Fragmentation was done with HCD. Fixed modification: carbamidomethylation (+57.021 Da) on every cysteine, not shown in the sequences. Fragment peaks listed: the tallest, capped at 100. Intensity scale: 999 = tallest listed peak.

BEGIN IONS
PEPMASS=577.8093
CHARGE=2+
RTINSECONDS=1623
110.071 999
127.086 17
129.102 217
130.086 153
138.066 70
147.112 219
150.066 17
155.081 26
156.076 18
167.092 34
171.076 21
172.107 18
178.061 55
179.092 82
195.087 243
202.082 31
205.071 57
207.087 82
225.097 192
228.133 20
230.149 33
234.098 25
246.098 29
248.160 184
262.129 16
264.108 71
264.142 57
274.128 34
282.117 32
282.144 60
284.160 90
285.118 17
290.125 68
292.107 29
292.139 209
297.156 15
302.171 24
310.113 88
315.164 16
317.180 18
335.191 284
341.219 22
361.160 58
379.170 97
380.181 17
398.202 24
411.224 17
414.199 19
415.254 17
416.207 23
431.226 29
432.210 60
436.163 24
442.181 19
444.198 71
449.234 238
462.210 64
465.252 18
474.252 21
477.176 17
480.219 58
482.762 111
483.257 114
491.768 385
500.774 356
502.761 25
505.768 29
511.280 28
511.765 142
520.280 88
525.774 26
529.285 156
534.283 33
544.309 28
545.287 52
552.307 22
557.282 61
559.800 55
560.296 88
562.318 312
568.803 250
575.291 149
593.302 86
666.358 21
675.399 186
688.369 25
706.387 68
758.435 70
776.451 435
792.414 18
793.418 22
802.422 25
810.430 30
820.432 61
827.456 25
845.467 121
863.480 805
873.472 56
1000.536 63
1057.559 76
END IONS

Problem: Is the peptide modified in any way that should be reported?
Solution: The answer is no.

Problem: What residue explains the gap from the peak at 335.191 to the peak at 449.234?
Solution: The spacing of 114.043 matches asparagine (N), whose residue mass is 114.043.

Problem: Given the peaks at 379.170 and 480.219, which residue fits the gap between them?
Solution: The spacing comes out at 101.049. That corresponds to threonine (T), residue mass 101.048.

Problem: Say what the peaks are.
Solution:
| m/z | ion |
|---|---|
| 147.112 | y1 |
| 248.160 | y2 |
| 335.191 | y3 |
| 449.234 | y4 |
| 562.318 | y5 |
| 675.399 | y6 |
| 776.451 | y7 |
| 863.480 | y8 |
| 1000.536 | y9 |
| 500.774 | y9^2 |
| 1057.559 | y10 |
| 529.285 | y10^2 |
| 155.081 | b2 |
| 292.139 | b3 |
| 379.170 | b4 |
| 480.219 | b5 |
| 593.302 | b6 |
| 297.156 | b6^2 |
| 706.387 | b7 |
| 820.432 | b8 |
| 129.102 | y1-H2O |
| 130.086 | y1-NH3 |
| 230.149 | y2-H2O |
| 317.180 | y3-H2O |
| 431.226 | y4-H2O |
| 432.210 | y4-NH3 |
| 544.309 | y5-H2O |
| 545.287 | y5-NH3 |
| 758.435 | y7-H2O |
| 845.467 | y8-H2O |
| 491.768 | y9-H2O^2 |
| 520.280 | y10-H2O^2 |
| 274.128 | b3-H2O |
| 361.160 | b4-H2O |
| 462.210 | b5-H2O |
| 575.291 | b6-H2O |
| 688.369 | b7-H2O |
| 802.422 | b8-H2O |
| 127.086 | a2 |
| 264.142 | a3 |
| 568.803 | precursor-H2O^2 |
| 167.092 | int GH-CO |
| 195.087 | int GH |
| 202.082 | int NS |
| 207.087 | int HS-H2O |
| 225.097 | int HS |
| 228.133 | int LN |
| 264.108 | int GHS-H2O |
| 282.117 | int GHS |
| 284.160 | int STI-H2O |
| 302.171 | int STI |
| 315.164 | int LNS |
| 341.219 | int ILN |
| 415.254 | int STIL |
| 110.071 | imm H |

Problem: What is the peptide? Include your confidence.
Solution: PGHSTILNSTK
Estimated probability: 99%
Could also be: none found

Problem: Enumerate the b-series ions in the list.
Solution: b2, b3, b4, b5, b6, b7 and b8.